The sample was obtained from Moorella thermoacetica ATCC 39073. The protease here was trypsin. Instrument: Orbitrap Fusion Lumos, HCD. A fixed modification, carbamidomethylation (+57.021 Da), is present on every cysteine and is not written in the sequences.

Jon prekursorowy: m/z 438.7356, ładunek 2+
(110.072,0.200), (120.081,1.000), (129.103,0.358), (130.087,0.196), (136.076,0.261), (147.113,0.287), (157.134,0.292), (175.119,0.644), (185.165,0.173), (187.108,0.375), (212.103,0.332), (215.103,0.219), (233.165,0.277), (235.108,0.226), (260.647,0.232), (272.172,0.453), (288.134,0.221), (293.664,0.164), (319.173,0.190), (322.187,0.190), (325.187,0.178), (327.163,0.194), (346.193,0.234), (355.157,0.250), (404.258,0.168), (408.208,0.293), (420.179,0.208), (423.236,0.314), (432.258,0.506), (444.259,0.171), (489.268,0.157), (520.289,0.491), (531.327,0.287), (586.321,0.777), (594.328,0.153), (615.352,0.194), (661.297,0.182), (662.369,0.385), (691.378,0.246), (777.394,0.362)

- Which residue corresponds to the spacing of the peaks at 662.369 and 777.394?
  The observed gap, 115.025, agrees with the residue mass of aspartate (D), 115.027.

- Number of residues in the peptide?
  8 residues.

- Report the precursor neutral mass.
  Neutral mass: 875.457 Da; formula: (m/z − 1.00728) × 2.

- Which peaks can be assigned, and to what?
  y1	175.119
y3	319.173
y4	432.258
y5	531.327
y6	662.369
y7	777.394
b2	215.103
a2	187.108

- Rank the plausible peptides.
  VDMVIGSR
Conf.: confident, 99%

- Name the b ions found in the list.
  b2.